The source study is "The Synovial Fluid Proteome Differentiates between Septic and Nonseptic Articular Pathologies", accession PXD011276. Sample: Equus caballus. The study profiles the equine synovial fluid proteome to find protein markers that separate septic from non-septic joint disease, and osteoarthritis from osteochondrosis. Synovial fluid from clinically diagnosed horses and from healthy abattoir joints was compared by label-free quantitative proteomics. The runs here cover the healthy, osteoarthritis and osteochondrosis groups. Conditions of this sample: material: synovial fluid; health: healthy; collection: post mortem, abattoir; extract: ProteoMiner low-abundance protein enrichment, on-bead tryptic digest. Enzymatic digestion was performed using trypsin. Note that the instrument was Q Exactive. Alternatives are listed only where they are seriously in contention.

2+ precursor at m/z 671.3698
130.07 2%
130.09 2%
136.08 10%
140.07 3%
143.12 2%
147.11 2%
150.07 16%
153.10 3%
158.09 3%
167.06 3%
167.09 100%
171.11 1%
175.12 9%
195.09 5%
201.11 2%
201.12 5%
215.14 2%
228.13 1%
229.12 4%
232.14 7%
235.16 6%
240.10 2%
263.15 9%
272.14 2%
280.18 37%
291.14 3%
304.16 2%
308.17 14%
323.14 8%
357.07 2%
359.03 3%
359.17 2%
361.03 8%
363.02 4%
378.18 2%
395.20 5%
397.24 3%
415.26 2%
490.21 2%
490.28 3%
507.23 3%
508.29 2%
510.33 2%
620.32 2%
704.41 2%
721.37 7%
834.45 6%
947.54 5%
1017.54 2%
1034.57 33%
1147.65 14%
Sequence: (+57.02)-HLSLLTIMSNR
P(correct): 70%
Also possible: H(+57.02)LSLLTIMSNR - 20%
From protein: Vitamin D-binding protein (GC, F6T0P6)
Position in protein: 222-232
Protein's organism: Equus caballus
Measured neutral mass: 1340.725 Da
Ions assigned, taking the likeliest candidate:
130.07 2% (none)
130.09 2% (none)
136.08 10% (none)
140.07 3% (none)
143.12 2% (none)
147.11 2% (none)
150.07 16% (none)
153.10 3% (none)
158.09 3% (y1-NH3)
167.06 3% (none)
167.09 100% (a1)
171.11 1% (none)
175.12 9% (y1)
195.09 5% (b1)
201.11 2% (none)
201.12 5% (int(LS))
215.14 2% (int(LT))
228.13 1% (none)
229.12 4% (none)
232.14 7% (none)
235.16 6% (none)
240.10 2% (none)
263.15 9% (none)
272.14 2% (y2-NH3)
280.18 37% (a2)
291.14 3% (none)
304.16 2% (none)
308.17 14% (b2)
323.14 8% (none)
357.07 2% (none)
359.03 3% (none)
359.17 2% (y3-NH3)
361.03 8% (none)
363.02 4% (none)
378.18 2% (none)
395.20 5% (b3)
397.24 3% (none)
415.26 2% (int(SLLT))
490.21 2% (y4-NH3)
490.28 3% (b4-H2O)
507.23 3% (y4)
508.29 2% (b4)
510.33 2% (none)
620.32 2% (y5)
704.41 2% (b6-H2O)
721.37 7% (y6)
834.45 6% (y7)
947.54 5% (y8)
1017.54 2% (y9-NH3)
1034.57 33% (y9)
1147.65 14% (y10)